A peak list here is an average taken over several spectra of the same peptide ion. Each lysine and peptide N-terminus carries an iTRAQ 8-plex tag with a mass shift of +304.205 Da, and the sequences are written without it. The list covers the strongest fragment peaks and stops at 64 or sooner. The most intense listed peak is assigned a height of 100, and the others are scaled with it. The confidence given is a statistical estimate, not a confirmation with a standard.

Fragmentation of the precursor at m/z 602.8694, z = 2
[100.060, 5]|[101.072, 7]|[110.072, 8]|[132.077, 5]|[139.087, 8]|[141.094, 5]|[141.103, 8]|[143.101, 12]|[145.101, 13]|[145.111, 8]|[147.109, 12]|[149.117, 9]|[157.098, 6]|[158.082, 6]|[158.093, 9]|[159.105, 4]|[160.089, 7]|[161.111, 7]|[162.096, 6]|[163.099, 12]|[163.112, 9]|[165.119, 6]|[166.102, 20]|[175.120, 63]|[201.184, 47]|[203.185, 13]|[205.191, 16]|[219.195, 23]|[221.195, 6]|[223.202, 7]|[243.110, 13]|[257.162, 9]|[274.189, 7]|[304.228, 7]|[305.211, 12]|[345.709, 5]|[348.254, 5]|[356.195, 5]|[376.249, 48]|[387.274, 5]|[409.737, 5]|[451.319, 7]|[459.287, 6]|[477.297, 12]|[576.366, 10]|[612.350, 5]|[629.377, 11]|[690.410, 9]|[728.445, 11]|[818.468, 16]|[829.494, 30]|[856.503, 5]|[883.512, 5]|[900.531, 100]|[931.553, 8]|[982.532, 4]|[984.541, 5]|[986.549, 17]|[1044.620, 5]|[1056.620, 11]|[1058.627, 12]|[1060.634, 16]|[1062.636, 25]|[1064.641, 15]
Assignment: ATVNQLVR - 99%
PTMs: only the fixed ones
Formula: C45[13C]7H93N16[15N]O15
Share of listed intensity explained: 35%
Backbone bonds with an ion: 7 of 7
Protein: Small ribosomal subunit protein uS12 (rpsL, P0A7S3)
Protein's organism: Escherichia coli
Order not shown by the fragments: none
Labelled peaks:
101.07,imm. Q
158.09,y1-17
175.12,y1
257.16,y2-17
274.19,y2
305.21,intact tag
348.25,a1
356.20,int. NQL
376.25,b1
387.27,y3
459.29,b2-18
477.30,b2
576.37,b3
612.35,y5-17
629.38,y5
690.41,b4
728.45,y6
818.47,b5
829.49,y7
931.55,b6

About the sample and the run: The sample material stems from Escherichia coli. Fragmented using HCD.